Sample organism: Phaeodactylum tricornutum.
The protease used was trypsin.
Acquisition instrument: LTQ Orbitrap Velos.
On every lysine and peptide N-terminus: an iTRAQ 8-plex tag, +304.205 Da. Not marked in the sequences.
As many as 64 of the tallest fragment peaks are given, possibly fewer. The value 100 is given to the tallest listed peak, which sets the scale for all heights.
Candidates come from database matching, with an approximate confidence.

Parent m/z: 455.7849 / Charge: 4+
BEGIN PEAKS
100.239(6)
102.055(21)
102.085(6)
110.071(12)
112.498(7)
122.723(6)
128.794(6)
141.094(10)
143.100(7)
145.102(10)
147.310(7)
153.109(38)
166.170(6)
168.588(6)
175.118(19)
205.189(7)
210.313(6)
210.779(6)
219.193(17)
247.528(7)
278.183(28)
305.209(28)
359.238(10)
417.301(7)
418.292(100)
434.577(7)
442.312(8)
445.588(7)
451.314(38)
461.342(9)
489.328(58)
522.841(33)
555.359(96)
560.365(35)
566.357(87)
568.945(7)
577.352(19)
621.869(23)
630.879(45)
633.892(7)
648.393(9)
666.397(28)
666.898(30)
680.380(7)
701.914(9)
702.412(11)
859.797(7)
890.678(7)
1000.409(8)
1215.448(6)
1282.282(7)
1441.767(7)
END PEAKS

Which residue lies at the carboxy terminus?
The residue is arginine (R).

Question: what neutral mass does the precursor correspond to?
Mass (neutral) 1819.110 Da, computed as (m/z − 1.00728) × 4.

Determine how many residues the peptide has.
Peptide length = 12 residues.

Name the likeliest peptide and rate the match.
- LAAESGKPVLAR - firm

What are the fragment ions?
175.118 = y(1), 359.238 = y(3), 555.359 = y(5), 278.183 = y(5)++, 522.841 = y(7)++, 566.357 = y(8)++, 630.879 = y(9)++, 666.397 = y(10)++, 701.914 = y(11)++, 418.292 = b(1), 489.328 = b(2), 560.365 = b(3), 621.869 = y(9)-H2O++, 102.055 = immonium E, 305.209 = tag ion, 666.898 = y(10)++ iso1, 702.412 = y(11)++ iso1

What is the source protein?
Vacuolar ATP synthase subunit D (PHATRDRAFT_51058, B7G360), residues 222 to 233.